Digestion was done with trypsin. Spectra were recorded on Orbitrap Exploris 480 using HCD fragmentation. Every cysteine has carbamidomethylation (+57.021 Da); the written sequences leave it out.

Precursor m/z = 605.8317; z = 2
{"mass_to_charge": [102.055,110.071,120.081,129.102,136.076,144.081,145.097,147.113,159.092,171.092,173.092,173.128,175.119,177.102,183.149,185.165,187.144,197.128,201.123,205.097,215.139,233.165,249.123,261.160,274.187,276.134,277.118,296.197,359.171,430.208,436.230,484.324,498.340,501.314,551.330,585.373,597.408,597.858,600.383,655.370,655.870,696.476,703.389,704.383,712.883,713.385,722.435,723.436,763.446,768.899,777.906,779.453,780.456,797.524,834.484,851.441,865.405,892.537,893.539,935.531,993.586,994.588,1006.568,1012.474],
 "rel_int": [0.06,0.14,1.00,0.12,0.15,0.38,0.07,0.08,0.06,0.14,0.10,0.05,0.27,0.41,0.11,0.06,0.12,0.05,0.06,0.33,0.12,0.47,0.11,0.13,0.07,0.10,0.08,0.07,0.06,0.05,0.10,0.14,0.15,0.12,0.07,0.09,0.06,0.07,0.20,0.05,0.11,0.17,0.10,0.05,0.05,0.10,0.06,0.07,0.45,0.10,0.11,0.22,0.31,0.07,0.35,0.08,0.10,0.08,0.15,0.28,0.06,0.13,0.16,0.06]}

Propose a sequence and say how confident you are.
#1 GFATAYVNIVR (confident, 99%)

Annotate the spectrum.
120.081 is immonium F | 136.076 is immonium Y | 145.097 is internal AT-28 | 173.092 is internal AT | 175.119 is y1 | 177.102 is a2 | 205.097 is b2 | 274.187 is y2 | 276.134 is b3 | 359.171 is b4-18 | 430.208 is b5-18 | 501.314 is y4 | 600.383 is y5 | 763.446 is y6 | 834.484 is y7 | 935.531 is y8 | 1006.568 is y9

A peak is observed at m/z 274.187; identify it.
mz=274.187; ion=y2; description=the last 2 residues (VR), charge 1+